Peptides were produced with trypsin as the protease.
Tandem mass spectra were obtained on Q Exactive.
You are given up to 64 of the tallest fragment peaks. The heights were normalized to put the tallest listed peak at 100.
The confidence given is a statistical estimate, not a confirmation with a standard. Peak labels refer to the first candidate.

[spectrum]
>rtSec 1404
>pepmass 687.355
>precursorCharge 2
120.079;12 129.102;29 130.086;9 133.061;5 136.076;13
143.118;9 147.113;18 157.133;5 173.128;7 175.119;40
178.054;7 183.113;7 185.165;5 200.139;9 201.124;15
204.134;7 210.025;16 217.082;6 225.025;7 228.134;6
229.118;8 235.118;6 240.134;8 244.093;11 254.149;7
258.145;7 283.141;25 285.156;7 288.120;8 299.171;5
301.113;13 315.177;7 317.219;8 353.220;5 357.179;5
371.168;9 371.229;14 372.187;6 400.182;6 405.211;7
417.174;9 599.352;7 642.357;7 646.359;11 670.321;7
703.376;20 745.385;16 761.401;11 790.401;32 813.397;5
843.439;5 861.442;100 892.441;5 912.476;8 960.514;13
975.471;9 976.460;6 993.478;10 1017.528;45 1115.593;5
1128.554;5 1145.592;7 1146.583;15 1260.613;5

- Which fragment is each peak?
  y1 +R (175.119) | y3 +TE (405.211) | y5 +QL (646.359) | y6 +G (703.376) | y7 +S (790.401) | y8 +A (861.442) | y9 +V (960.514) | y10 +G (1017.528) | y11 +Q (1145.592) | y12 +D (1260.613) | b2 +ID (229.118) | b3 +Q (357.179) | y8-H2O (843.439) | y11-NH3 (1128.554) | a2 (201.124) | GVA internal (228.134) | VAS-H2O internal (240.134) | DQ internal (244.093) | VAS internal (258.145) | QGV internal (285.156) | GQL internal (299.171) | DQG internal (301.113) | DQGV internal (400.182)

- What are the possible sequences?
  IDQGVASGQLTER (confidence 99%)

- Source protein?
  Uncharacterized protein (MELA_00890, A0A564ZHX6), residues 40 to 52.

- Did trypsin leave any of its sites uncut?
  None were missed.

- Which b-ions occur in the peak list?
  b2 and b3.